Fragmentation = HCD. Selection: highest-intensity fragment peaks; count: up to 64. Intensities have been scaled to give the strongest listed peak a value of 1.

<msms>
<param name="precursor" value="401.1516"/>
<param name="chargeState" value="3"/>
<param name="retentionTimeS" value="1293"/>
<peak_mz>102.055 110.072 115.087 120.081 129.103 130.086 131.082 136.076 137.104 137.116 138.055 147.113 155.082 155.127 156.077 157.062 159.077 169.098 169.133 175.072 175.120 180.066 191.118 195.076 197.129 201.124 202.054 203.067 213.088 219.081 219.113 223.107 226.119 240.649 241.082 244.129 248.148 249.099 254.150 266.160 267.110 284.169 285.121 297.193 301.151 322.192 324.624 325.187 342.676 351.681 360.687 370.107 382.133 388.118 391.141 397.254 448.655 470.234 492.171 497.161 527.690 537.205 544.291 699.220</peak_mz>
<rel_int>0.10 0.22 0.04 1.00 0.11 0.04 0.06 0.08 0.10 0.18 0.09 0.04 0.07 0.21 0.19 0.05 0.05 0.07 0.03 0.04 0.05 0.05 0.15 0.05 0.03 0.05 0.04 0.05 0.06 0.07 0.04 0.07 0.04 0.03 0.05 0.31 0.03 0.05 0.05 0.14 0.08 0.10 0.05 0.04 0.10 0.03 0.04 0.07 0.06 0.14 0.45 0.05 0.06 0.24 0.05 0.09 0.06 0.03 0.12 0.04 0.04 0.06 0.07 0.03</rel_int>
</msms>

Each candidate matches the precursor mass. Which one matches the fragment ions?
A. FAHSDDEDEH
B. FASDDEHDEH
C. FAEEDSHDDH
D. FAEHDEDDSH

Answer: B (FASDDEHDEH).

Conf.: 0.99
Identified fragments:
m/z 102.055: Imm-E
m/z 110.072: Imm-H
m/z 120.081: Imm-F
m/z 156.077: y1
m/z 191.118: a2
m/z 219.113: b2
m/z 267.110: y2-H2O
m/z 285.121: y2
m/z 324.624: y5-H2O^2
m/z 382.133: y3-H2O
m/z 391.141: y6^2
m/z 448.655: y7^2
m/z 492.171: y8^2
m/z 497.161: int. DDEH
m/z 527.690: y9^2
m/z 537.205: y4